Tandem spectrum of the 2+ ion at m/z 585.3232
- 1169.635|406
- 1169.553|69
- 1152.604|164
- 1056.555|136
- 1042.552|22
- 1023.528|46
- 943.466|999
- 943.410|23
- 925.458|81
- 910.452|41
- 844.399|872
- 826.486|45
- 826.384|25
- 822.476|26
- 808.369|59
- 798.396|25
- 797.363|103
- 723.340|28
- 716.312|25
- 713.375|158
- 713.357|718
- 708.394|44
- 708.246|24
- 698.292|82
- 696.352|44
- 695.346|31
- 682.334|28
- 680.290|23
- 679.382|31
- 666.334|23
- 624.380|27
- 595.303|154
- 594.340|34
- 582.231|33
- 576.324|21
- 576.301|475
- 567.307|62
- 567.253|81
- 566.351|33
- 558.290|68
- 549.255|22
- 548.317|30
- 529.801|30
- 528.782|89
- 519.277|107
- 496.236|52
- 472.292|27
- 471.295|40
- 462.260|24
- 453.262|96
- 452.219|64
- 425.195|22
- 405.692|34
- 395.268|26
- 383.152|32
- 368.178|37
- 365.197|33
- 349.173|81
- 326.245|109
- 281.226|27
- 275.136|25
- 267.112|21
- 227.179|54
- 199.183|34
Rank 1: IIVMHGGISDK, 50% or LIVMHGGISDK, 50%
Mass alone cannot separate the I and L versions.
Measured neutral mass: 1168.632 Da
Interpreted peaks (top candidate):
y3 +SDK 349.173
y4 +I 462.260
y5 +G 519.277
y6 +G 576.301
y7 +H 713.357
y8 +M 844.399
y9 +V 943.466
y10 +I 1056.555
y10++ 528.782
b2 +II 227.179
b3 +V 326.245
b5 +MH 594.340
b7 +GG 708.394
b10 +ISD 1023.528
y6-H2O 558.290
y7-H2O 695.346
y8-H2O 826.384
y9-H2O 925.458
a2 199.183
a5 566.351
parent-H2O++ 576.324
parent 1169.635
int(HGGI) 365.197
int(VMH) 368.178
int(MHGG) 383.152
int(VMHG) 425.195

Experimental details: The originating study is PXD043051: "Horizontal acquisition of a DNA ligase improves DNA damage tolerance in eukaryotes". The biological material was derived from Adineta vaga. Conditions of this sample: material: whole animal soluble protein extract. The protease here was trypsin. These spectra were measured on timsTOF Pro.